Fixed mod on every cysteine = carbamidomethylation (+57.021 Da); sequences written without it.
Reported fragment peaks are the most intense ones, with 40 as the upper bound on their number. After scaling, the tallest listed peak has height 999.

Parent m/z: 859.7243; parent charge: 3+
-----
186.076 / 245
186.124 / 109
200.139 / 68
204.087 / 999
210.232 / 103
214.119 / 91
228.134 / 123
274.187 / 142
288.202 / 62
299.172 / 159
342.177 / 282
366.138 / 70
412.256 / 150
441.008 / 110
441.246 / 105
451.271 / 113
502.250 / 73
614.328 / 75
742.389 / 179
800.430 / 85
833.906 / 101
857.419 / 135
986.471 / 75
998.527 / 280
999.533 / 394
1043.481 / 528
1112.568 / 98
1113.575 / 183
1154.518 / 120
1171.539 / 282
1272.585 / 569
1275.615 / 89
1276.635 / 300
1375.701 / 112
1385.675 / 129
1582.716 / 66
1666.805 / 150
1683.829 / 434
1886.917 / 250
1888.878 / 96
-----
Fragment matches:
HexNAc oxonium: 204.087
y10+: 1272.585
y8+: 1043.481
Y0+: 1683.829
y9+: 1171.539
Y1+: 1886.917
HexNAc-H2O oxonium: 186.076
y5+: 742.389
b3+: 299.172
b4+: 412.256
y6+: 857.419
y11+: 1385.675
int. NL: 228.134
y9-NH3+: 1154.518
y3+: 451.271
y4+: 614.328
y7+: 986.471
HexHexNAc oxonium: 366.138
int. NL-CO: 200.139
y2+: 288.202
Shortlist:
1. LAN[Glycan:HexNAc2Hex3]LTQGEDQYYLR picked at isotope +1 0.90
Molecular formula: C108H170N22O50 | Explained intensity: 62% | Backbone bonds with an ion: 10 of 13 | From protein: Clusterin (CLU, P10909) | Residues: 372-385 | Organism: Homo sapiens | Neutral mass: 2576.151 Da (M+1 peak)

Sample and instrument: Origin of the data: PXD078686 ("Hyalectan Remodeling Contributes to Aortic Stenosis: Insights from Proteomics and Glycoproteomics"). Sample organism: Homo sapiens. Human aortic valve leaflets from heart transplant donors (controls) and from patients with calcific aortic valve disease, the latter split into noncalcified and calcified regions, were profiled by extracellular matrix proteomics to study hyalectan remodelling. This dataset holds the guanidine hydrochloride (core matrisome) extracts. Sample conditions: material: aortic valve leaflet; extract: 4 M guanidine hydrochloride extract (core matrisome), deglycosylated. The proteins were cleaved with trypsin. Tandem mass spectra were obtained on Q Exactive HF by means of HCD fragmentation.